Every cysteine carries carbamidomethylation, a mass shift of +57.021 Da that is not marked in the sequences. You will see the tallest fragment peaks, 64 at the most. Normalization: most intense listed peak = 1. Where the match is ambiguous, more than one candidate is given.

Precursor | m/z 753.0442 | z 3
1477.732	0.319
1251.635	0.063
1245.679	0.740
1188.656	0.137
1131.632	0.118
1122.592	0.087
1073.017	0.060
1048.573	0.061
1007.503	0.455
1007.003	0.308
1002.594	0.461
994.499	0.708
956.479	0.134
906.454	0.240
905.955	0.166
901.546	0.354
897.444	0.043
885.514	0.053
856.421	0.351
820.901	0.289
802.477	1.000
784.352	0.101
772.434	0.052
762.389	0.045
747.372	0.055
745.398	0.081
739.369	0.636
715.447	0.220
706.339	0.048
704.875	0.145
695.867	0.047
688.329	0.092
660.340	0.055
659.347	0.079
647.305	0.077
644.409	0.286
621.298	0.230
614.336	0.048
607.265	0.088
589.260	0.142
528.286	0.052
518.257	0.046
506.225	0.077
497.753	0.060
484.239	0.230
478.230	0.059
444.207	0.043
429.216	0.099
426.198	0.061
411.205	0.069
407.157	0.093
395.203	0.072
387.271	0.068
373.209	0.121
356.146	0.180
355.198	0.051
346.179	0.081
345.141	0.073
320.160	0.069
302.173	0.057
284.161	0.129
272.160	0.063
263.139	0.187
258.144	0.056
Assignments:
  395.20 y(3)
  621.30 y(5)
  897.44 y(7)
  994.50 y(8)
  497.75 y(8)++
  1122.59 y(9)
  1251.64 y(10)
  1477.73 y(12)
  739.37 y(12)++
  820.90 y(13)++
  856.42 y(14)++
  905.96 y(15)++
  956.48 y(16)++
  1007.00 y(17)++
  346.18 b(3)
  429.22 b(4)-H2O
  528.29 b(5)-H2O
  762.39 b(7)-H2O
  747.37 precursor-NH3+++
  272.16 internal TVA
  284.16 internal TTV-H2O
  302.17 internal TTV
  355.20 internal EKP
  356.15 internal PEE
  373.21 internal TTVA
  484.24 internal PEEK
  906.45 y(15)++ M+1
  1007.50 y(17)++ M+1
First choice: LMTTVAYPEEKPIYPEGYR (99%)
Modifications: none | Chemical formula: C104H157N23O31S | Precursor error: -1.3 ppm | Matched intensity: 49% | Cleavages seen: 12 of 18 | Protein match: NADH-quinone oxidoreductase subunit I (nuoI, Q1D8T0) | Species: Myxococcus xanthus | Termini: one end was not made by the enzyme | Residues whose order the peaks leave open: L1-M2, P8-E9, I13-Y14, P15-E16, G17-R19

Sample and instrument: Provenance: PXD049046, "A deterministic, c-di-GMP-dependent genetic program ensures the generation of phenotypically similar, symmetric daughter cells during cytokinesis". In terms of species, the sample is from Myxococcus xanthus. The sample: material: cells; treatment: biotin 100 µM and cephalexin 35 µg/ml; time: 4 h; medium: 1% CTT liquid medium; extract: streptavidin enrichment of biotinylated proteins, on-bead tryptic digest. Enzyme used for proteolysis: trypsin. MS instrument: Orbitrap Exploris 480 | fragmentation: HCD.